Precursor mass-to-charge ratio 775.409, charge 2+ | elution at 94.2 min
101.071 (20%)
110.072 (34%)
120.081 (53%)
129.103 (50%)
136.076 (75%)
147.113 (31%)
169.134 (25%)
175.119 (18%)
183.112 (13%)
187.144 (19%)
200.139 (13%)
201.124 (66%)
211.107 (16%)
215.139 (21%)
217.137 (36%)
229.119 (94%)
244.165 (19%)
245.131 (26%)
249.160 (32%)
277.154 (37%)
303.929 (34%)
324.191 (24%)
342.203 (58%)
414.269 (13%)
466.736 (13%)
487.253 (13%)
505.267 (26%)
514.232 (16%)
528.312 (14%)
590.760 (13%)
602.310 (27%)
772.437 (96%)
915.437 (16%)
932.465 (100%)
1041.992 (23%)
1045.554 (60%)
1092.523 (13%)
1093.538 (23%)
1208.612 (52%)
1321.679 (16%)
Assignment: EVIYIC[Carbamidomethyl]PFNGPIK
ID confidence: 0.99
Elemental formula: C73H112N16O19S; Cleavages seen: 8 of 12; Neutral mass: 1548.803 Da
Peak assignments:
- 147.113: y_1
- 414.269: y_4
- 528.312: y_5
- 772.437: y_7
- 932.465: y_8
- 466.736: y_8++
- 1045.554: y_9
- 1208.612: y_10
- 1321.679: y_11
- 229.119: b_2
- 342.203: b_3
- 505.267: b_4
- 129.103: y_1-H2O
- 915.437: y_8-NH3
- 211.107: b_2-H2O
- 324.191: b_3-H2O
- 487.253: b_4-H2O
- 201.124: a_2
- 245.131: int. PF
- 249.160: int. IY-CO
- 277.154: int. IY
- 120.081: immonium F
- 136.076: immonium Y

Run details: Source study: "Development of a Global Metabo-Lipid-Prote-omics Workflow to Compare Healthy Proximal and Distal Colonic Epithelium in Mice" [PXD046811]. Sample source (organism): Mus musculus. Recorded for this sample: genotype: wild type; health: healthy. The digestion used trypsin. How were the spectra acquired? On Q Exactive HF-X, using HCD.